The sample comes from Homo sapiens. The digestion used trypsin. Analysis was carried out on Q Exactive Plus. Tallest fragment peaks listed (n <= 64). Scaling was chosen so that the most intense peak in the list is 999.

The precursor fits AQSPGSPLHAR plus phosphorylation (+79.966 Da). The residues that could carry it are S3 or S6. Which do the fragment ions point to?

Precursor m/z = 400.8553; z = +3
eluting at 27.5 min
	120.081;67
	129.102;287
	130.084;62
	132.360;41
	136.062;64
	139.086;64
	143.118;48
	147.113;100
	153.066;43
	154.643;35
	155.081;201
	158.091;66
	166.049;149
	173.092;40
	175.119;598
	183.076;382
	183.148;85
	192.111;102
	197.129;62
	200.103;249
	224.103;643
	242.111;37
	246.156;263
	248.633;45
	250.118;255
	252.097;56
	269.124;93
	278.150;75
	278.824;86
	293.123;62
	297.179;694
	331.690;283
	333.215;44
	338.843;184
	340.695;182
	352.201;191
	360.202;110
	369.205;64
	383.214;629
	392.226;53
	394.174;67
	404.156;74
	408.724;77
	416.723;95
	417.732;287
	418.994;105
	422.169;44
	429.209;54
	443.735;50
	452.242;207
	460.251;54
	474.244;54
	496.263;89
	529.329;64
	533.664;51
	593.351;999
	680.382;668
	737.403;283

S3, not S6, is consistent with y8^2 at 417.732, y6 at 680.382 and y7 at 737.403. site: S3 | peptide: AQS(+79.97)PGSPLHAR.

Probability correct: 99%
Interpreted peaks: 175.119 (y1), 246.156 (y2), 383.214 (y3), 192.111 (y3^2), 593.351 (y5), 297.179 (y5^2), 680.382 (y6), 340.695 (y6^2), 737.403 (y7), 369.205 (y7^2), 417.732 (y8^2), 278.824 (y8^3), 200.103 (b2), 158.091 (y1-NH3), 331.690 (y6-H2O^2), 360.202 (y7-H2O^2), 408.724 (y8-H2O^2), 452.242 (y9-H3PO4^2), 183.076 (b2-NH3), 269.124 (b3-H3PO4), 155.081 (internal-PG), 224.103 (internal-PGS-H2O), 242.111 (internal-PGS)